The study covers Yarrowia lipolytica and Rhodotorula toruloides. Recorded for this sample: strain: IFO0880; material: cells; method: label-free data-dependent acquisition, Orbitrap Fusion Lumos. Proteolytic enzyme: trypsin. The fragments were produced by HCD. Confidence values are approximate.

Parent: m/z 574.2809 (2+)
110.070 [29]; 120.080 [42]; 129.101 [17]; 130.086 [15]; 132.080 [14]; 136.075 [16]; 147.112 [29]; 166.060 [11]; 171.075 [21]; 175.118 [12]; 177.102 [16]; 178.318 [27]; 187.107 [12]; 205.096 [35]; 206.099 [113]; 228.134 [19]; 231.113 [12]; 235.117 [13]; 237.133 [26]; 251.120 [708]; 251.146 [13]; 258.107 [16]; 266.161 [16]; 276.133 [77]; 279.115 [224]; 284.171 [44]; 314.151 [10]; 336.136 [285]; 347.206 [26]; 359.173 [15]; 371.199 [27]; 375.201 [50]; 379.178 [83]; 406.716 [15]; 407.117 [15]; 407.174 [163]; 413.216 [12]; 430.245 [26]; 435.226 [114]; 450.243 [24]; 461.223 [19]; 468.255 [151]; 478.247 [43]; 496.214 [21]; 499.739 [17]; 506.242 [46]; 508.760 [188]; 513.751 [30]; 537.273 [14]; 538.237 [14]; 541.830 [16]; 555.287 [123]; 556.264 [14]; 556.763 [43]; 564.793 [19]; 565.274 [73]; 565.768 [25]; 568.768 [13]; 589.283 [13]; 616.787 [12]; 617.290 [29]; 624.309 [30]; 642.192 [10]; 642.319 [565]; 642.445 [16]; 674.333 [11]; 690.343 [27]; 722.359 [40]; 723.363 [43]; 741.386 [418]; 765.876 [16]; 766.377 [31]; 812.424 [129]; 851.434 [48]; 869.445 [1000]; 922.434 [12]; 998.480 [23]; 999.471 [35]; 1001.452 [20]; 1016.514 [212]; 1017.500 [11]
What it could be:
1. MFGAVSSPSHK, probability 0.99
Elemental formula: C50H78N14O15S | Mass error: -1.7 ppm | Backbone bonds with an ion: 10 of 10 | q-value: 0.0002 | Neutral mass: 1146.547 Da | Stretches of unproven order: none
Peak assignments: {"y1": 147.112, "y2": 284.171, "y3": 371.199, "y4": 468.255, "y5": 555.287, "y6": 642.319, "y7": 741.386, "y8": 812.424, "y8 2+": 406.716, "y9": 869.445, "y9 2+": 435.226, "y10": 1016.514, "y10 2+": 508.760, "b2": 279.115, "b3": 336.136, "b4": 407.174, "b5": 506.242, "b10": 1001.452, "y1-H2O": 129.101, "y1-NH3": 130.086, "y2-H2O": 266.161, "y4-H2O": 450.243, "y5-H2O": 537.273, "y6-H2O": 624.309, "y9-H2O": 851.434, "a2": 251.120, "a4": 379.178, "a5": 478.247, "prec-H2O 2+": 565.274, "prec-NH3 2+": 565.768, "internal FG-CO": 177.102, "internal VS": 187.107, "internal FG": 205.096, "internal GAV": 228.134, "internal FGA": 276.133, "internal FGAV": 375.201, "immonium H": 110.070, "immonium F": 120.080}